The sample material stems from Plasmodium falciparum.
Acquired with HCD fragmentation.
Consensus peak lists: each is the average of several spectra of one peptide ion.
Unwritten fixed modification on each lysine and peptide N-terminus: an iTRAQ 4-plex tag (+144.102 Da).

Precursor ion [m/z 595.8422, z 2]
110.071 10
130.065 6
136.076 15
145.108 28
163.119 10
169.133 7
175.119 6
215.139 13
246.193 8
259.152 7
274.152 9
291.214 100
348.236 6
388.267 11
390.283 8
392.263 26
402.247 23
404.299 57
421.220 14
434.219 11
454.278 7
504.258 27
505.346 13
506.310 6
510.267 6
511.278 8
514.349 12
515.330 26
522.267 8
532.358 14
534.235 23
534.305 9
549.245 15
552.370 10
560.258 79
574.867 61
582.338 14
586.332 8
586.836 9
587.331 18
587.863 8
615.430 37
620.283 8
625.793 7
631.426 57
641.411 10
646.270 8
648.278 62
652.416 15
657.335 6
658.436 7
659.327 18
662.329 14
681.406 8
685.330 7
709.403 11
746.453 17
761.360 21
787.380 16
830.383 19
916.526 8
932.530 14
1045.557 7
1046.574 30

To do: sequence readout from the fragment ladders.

A neutral mass of 1189.670 Da follows from the precursor at m/z 595.8422 with charge 2+.

From a start of water plus a proton (19.018), the y ions read from the C-terminal end:
y1 291.214: +272.196 = K(+144.10)
y2 404.299: +113.085 = L/I
y3 532.358: +128.059 = Q
y4 631.426: +99.068 = V
y5 746.453: +115.027 = D
y6 932.530: +186.077 = W
Step from the last y ion to MH+: 258.15 = N with the terminal +144.10

b ions, from the N-terminus, starting at a proton (1.007):
b1 259.152: +258.145 = N with the terminal +144.10
b3 560.258: +301.106 = a gap (could be D + W, in either order)
b4 659.327: +99.069 = V
b5 787.380: +128.053 = Q
Last b ion to MH+ minus water: 385.29 = a gap (could be K(+144.10) + L/I, in either order)

The matched sequence, NWDVQIK, has a theoretical mass of 1189.670 Da. Note that the steps do not separate L from I.

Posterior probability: 0.99
Assigned peaks:
y1 291.214
b3 560.258
y4 631.426
y2 404.299
intact tag 145.108
y3-NH3 515.330
precursor-NH3^2 587.331
b4 659.327
y5 746.453
b5 787.380
y6 932.530
y3 532.358
y3-H2O 514.349
precursor-H2O^2 586.836
b1 259.152